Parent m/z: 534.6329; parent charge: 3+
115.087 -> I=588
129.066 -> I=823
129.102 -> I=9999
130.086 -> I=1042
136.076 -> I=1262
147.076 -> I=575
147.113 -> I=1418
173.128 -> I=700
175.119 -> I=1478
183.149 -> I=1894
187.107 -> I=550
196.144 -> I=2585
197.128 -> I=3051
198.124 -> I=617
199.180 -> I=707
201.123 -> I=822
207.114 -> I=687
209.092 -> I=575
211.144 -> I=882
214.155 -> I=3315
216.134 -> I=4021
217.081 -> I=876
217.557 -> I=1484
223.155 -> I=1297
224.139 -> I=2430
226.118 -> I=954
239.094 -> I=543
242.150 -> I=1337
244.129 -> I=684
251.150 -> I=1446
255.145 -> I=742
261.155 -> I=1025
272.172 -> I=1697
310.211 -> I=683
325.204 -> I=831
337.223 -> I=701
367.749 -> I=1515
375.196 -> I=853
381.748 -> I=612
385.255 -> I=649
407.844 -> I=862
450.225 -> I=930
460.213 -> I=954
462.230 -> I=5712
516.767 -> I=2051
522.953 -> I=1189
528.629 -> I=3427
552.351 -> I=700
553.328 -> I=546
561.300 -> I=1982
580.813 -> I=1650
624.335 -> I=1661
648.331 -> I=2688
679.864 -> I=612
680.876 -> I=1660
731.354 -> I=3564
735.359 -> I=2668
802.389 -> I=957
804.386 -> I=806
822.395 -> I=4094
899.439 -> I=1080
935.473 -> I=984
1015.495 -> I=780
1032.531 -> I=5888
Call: QLISKPLSSSVSNNK, probability 99%
Formula: C68H120N20O24 | Bond coverage: 13 of 14 | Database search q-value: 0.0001 | Protein match: YTH domain-containing protein 1 (Ythdc1, E9Q5K9)
Matched peaks: 129.10 is y1-18; 130.09 is y1-17; 147.11 is y1; 173.13 is int(IS-28); 183.15 is int(PL-28); 187.11 is int(SV); 198.12 is int(SK-18); 201.12 is int(IS); 211.14 is int(PL); 214.16 is a2; 216.13 is int(SK); 224.14 is b2-18; 242.15 is b2; 244.13 is y2-17; 261.16 is y2; 325.20 is b6-18(2+); 337.22 is b3-18; 375.20 is y3; 381.75 is b7-18(2+); 462.23 is y4; 516.77 is y10(2+); 528.63 is precursor-18(3+); 552.35 is b5-18; 553.33 is b5-17; 561.30 is y5; 580.81 is y11(2+); 624.34 is y12(2+); 648.33 is y6; 680.88 is y13(2+); 735.36 is y7; 804.39 is y8-18; 822.40 is y8; 935.47 is y9; 1015.50 is y10-17; 1032.53 is y10

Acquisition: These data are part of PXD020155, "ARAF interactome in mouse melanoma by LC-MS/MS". Sample: Mus musculus. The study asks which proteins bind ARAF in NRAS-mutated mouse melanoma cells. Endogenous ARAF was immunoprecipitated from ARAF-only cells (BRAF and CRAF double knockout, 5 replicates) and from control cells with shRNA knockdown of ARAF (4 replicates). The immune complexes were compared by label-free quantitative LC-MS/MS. Sample conditions: strain: NRAS-mutated mouse melanoma cells; material: cultured melanoma cells; medium: HAM F-12 with 10% fetal bovine serum; extract: anti-ARAF immunoprecipitation, on-bead tryptic digest. Protein digestion was performed with trypsin. Which instrument and fragmentation? Q Exactive HF-X and HCD.